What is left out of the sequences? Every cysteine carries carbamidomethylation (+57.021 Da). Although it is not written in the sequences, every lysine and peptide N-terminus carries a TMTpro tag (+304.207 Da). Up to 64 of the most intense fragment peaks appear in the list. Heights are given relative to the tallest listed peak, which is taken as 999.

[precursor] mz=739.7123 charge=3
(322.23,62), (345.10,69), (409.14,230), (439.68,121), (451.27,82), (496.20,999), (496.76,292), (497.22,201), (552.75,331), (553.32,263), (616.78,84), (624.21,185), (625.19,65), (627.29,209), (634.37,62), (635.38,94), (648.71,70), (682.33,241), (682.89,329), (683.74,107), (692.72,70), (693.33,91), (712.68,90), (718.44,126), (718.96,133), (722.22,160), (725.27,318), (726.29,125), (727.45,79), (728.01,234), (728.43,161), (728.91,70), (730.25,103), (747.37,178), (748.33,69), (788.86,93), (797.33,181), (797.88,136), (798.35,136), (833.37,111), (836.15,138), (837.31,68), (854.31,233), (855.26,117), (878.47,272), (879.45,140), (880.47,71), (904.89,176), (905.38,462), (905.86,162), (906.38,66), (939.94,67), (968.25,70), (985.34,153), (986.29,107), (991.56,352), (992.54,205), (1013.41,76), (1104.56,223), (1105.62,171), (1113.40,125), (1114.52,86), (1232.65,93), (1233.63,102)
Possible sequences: {"SELLMIIQMETQSSM(+15.99)R": "99%"}
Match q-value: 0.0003
From protein: Importin-5 (IPO5, O00410)
Precursor neutral mass: 2216.115 Da
Stretches of unproven order: S1-L3, M15-R16
Fragment ions:
y_4 496.20
b_13++ 905.38
b_6 991.56
b_7++ 552.75
y_6 725.27
b_5 878.47
b_9++ 682.33
y_7 854.31
y_3 409.14
b_7 1104.56
b_6 M+1 992.54
y_5 624.21
b_11++ 797.33
b_4 747.37
b_7 M+1 1105.62
y_8 985.34
b_5 M+1 879.45
y_9 1113.40
y_6 M+1 726.29
y_7 M+1 855.26
y_8 M+1 986.29
b_8 1232.65
y_9 M+1 1114.52
b_8++ 616.78
y_8-NH3 968.25
b_4 M+1 748.33
y_5 M+1 625.19
y_2 322.23
b_3 634.37

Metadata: Sample source (organism): Homo sapiens. Conditions of this sample: strain: Ramos; material: cells; extract: streptavidin enrichment of probe-labelled proteins (protein-directed ABPP); method: TMT multiplex, MS3, Orbitrap; multiplexed conditions: DMSO or competitors FWG-1A, FWG-1B, FWG-2A, FWG-2B (50 µM, 3 h) followed by alkyne probes FWG-3A, FWG-3B, FWG-4A, FWG-4B (10 µM, 1 h); fraction: 09. Digestion protease: trypsin. Fragmentation used: CID. Fragment m/z values are accurate only to about 0.5.